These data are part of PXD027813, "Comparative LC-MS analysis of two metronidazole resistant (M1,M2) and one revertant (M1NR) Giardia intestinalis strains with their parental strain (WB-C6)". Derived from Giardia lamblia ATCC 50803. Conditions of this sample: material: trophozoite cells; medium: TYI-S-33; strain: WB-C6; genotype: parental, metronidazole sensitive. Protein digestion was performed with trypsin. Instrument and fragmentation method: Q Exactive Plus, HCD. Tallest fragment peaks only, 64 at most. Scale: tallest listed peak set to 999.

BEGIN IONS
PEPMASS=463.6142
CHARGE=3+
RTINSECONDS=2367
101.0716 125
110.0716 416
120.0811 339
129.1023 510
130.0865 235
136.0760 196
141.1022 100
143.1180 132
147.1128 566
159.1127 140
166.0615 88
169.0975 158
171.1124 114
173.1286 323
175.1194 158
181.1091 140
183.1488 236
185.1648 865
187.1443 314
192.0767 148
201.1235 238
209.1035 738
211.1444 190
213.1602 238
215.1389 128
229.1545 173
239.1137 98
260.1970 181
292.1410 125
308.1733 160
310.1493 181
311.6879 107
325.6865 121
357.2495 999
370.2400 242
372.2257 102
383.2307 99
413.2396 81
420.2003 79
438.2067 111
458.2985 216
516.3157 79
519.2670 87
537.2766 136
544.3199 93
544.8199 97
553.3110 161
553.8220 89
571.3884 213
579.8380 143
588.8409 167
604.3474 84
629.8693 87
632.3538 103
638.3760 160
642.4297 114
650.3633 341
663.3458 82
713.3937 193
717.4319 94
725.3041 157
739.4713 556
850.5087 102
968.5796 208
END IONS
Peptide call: IVAHTQPALTPLK [0.99]
Molecular formula: C64H109N17O17; Theoretical neutral mass: 1387.8187 Da; Mass error: +1.5 ppm; Matched intensity: 73%; Backbone bonds with an ion: 9 of 12; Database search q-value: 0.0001; From protein: Ribosomal protein L3 (GL50803_0016525, A8BRZ3); Order taken from the database: A3-H4, T5-Q6, P7-A8
Peak annotations: 101.0716 imm. Q, 110.0716 imm. H, 129.1023 y1-H2O, 130.0865 y1-NH3, 141.1022 int PA-CO, 143.1180 int VA-CO, 147.1128 y1, 169.0975 int PA, 171.1124 int VA, 181.1091 int AH-CO, 183.1488 int PL-CO, 185.1648 a2, 187.1443 int LT-CO, 209.1035 int AH, 211.1444 int PL, 213.1602 b2, 215.1389 int LT, 239.1137 int HT, 260.1970 y2, 292.1410 int AHT-H2O, 308.1733 int VAH, 310.1493 int AHT, 325.6865 b6²⁺, 357.2495 y3, 370.2400 y7²⁺, 383.2307 int PALT, 458.2985 y4, 544.3199 y10-H2O²⁺, 544.8199 y10-H2O²⁺+i, 571.3884 y5, 579.8380 y11-H2O²⁺, 588.8409 y11²⁺, 632.3538 b6-H2O, 638.3760 y12²⁺, 650.3633 b6, 739.4713 y7, 850.5087 y8-NH3, 968.5796 y9